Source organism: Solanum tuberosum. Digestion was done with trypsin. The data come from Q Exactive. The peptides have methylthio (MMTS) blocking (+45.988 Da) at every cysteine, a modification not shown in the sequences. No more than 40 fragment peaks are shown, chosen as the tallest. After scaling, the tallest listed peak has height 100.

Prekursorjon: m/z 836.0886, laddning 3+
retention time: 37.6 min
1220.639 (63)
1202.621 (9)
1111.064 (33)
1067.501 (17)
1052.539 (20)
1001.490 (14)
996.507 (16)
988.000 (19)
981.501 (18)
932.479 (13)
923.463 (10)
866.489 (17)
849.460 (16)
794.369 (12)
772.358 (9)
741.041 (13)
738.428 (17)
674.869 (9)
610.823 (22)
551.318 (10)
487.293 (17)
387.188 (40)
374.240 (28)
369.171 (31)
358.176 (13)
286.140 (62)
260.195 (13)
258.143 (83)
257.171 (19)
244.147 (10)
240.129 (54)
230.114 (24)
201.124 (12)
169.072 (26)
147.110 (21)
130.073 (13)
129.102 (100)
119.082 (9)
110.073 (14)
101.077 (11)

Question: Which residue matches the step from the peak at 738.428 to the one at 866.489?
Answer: That is a gap of 128.061, so it matches glutamine (Q) (residue mass 128.059).

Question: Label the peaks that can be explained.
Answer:
110.073,imm(H)
129.102,y1-H2O
147.110,y1
201.124,internal VT
230.114,internal TQ
258.143,a3
260.195,y2
286.140,b3
369.171,b4-H2O
374.240,y3
387.188,b4
610.823,y12^2+
674.869,y13^2+
738.428,y7
741.041,y20^3+
772.358,b7
849.460,y8-NH3
866.489,y8
923.463,y17-H2O^2+
932.479,y17^2+
981.501,y9
988.000,y18-NH3^2+
996.507,y18^2+
1052.539,y10
1111.064,y20^2+
1202.621,y12-H2O
1220.639,y12

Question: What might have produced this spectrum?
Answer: [Acetyl]-SGVTQQEEEKKPAADQGGHINLK
Estimated confidence: high